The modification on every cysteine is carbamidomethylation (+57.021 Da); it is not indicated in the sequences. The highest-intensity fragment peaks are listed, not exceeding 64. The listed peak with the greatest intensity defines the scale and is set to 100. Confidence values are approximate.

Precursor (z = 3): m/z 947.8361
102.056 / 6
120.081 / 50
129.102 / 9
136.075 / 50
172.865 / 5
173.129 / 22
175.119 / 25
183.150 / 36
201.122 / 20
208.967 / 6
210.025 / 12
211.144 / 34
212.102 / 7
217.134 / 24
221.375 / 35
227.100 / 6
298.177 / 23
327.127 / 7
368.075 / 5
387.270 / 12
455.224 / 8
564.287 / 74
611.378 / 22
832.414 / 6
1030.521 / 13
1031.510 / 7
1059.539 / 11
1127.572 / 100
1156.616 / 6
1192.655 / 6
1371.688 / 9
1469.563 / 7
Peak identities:
y1 +R: 175.119
y3 +VI: 387.270
y7: 832.414
y9 +PT: 1030.521
y10 +P: 1127.572
y10^2: 564.287
y12 +PF: 1371.688
b2 +SL: 201.122
b3 +P: 298.177
a2: 173.129
int. LP-CO: 183.150
int. LP: 211.144
int. PN: 212.102
int. PND: 327.127
int. PNDK: 455.224
immonium E: 102.056
immonium F: 120.081
immonium Y: 136.075
Hits:
1) SLPLPNDKTLLYNPFPPTNESDVIR via the M+1 peak: fairly confident, 90%
PTMs: none
Calculated mass: 2839.4756 Da
Explained intensity: 76%
Protein: U3 small nucleolar RNA-associated protein 4 homolog (UTP4, Q969X6)
Residues: 610-634
Observed mass: 2840.486 Da (M+1 peak)
Order taken from the database: S1-L2, L4-N13, P14-F15, P17-T18, N19-D22, V23-I24

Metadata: Taxon: Homo sapiens. Recorded for this sample: material: colon tissue; method: LC-MS/MS, Q Exactive HF. Digestion: trypsin. Fragment ions were generated by HCD.